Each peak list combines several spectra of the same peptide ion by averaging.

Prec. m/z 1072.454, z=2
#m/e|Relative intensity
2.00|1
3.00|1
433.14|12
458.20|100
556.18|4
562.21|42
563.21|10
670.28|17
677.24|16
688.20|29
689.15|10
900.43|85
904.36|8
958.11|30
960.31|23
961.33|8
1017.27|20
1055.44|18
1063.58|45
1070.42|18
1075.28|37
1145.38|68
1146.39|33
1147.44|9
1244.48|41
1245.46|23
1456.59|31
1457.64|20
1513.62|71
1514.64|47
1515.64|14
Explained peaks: 433.14: y3 +EER, 562.21: y4 +E, 677.24: y5 +D, 960.31: y8 +GPE, 1017.27: y9 +G, 1145.38: y11 +AG, 1244.48: y12 +V, 1456.59: y14 +PD, 1513.62: y15 +G, 958.11: y19++, 688.20: b8, 1070.42: b12, 670.28: b8-H2O, 556.18: b13-NH3++, 900.43: y18++ or b10, 1063.58: prec-H2O++, 563.21: y4 isotope, 689.15: b8 isotope, 961.33: y8 isotope, 1146.39: y11 isotope, 1245.46: y12 isotope, 1457.64: y14 isotope, 1514.64: y15 isotope
Suggested sequence: GGDDTGKGPDVAGGGPEDEEER
Assignment confidence: 0.99
Also possible: none in contention
Monoisotopic mass: 2142.8938 Da
Bonds covered: 11 of 21

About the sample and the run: The sample was obtained from Zea mays. Fragmentation technique: HCD. Low-resolution MS/MS; allow 0.5 m/z on fragment masses.